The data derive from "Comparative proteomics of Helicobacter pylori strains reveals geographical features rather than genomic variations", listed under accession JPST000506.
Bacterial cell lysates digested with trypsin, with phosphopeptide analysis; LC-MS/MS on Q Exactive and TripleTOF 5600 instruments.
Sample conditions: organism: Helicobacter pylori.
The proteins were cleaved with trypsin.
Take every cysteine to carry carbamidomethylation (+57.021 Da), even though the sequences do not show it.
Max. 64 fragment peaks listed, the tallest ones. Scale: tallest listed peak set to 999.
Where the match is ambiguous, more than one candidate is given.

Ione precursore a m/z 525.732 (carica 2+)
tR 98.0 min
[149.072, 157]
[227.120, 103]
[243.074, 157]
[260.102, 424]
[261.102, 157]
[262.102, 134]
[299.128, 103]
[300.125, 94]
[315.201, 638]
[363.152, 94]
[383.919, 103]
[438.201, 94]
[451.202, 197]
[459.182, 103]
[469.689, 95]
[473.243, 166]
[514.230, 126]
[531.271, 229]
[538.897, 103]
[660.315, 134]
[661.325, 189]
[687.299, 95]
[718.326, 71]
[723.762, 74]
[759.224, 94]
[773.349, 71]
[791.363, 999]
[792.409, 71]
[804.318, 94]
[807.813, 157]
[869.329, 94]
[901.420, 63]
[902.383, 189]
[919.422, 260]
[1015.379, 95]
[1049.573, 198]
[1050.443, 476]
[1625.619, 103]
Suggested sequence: MQMESEPAK (near certain)
Modifications: none | Calculated monoisotopic mass: 1049.4522 Da | Explained intensity: 51% | Cleavages seen: 5 of 8 | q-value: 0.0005 | Species: Helicobacter pylori | Neutral mass: 1049.449 Da | Residues the ladder does not order: S5-E6, P7-K9
Peaks accounted for:
- b2-NH3, 243.074
- b2, 260.102
- y3, 315.201
- a3, 363.152
- y8-H2O++, 451.202
- y5, 531.271
- y6, 660.315
- y7-H2O, 773.349
- y7, 791.363
- y8-H2O, 901.420
- y8-NH3, 902.383
- y8, 919.422